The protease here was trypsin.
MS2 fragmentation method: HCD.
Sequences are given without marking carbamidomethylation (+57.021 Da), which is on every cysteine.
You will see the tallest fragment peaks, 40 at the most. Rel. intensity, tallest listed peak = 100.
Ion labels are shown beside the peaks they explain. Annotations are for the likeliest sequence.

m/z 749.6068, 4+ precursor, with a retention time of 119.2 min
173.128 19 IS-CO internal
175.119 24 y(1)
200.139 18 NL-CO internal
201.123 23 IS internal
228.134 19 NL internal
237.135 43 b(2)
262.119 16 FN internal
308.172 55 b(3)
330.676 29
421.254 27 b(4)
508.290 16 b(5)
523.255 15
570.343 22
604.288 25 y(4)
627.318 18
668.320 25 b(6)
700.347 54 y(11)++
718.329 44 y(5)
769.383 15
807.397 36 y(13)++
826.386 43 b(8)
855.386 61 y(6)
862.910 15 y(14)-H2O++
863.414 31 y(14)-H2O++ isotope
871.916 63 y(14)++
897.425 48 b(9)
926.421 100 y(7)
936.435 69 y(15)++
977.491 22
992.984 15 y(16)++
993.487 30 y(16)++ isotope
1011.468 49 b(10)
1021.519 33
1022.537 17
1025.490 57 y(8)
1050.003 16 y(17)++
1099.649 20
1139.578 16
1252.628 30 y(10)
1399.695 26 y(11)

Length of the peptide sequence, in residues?
Length: 26 residues.

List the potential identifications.
VHAISCTGANLEEDVFNLVAHNHYER [99%]